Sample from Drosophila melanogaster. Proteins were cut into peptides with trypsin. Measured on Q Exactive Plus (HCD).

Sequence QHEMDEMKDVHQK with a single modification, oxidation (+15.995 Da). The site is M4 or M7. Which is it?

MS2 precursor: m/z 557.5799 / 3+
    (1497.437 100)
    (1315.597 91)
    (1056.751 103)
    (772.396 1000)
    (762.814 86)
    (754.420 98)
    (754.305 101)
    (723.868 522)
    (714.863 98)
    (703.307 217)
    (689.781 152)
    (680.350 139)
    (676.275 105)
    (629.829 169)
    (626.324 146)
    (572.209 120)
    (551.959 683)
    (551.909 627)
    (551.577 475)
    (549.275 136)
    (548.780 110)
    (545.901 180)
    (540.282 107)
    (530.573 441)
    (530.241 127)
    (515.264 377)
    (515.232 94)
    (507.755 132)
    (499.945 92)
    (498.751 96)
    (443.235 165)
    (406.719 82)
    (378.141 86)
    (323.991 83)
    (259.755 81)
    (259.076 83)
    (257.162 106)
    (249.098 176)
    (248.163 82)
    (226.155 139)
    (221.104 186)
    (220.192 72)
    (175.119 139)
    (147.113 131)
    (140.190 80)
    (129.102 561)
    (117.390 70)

When tested against y7 2+ at 443.235 and y8 2+ at 507.755, the placement at M4 holds and the placement at M7 does not. Site: M4. Peptide: QHEM(+15.99)DEMKDVHQK.

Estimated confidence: very high, 98%
Ion assignments: y1-H2O at 129.102; y1 at 147.113; b2-NH3 at 249.098; y2-H2O at 257.162; b3-NH3 at 378.141; y7 2+ at 443.235; y8-H2O 2+ at 498.751; y8 2+ at 507.755; parent-H2O 3+ at 551.577; parent-NH3 3+ at 551.909; b9-NH3 2+ at 572.209; y5 at 626.324; b11-H2O 2+ at 689.781; y11 2+ at 703.307; b12-NH3 2+ at 754.305; y6 at 754.420; b12 2+ at 762.814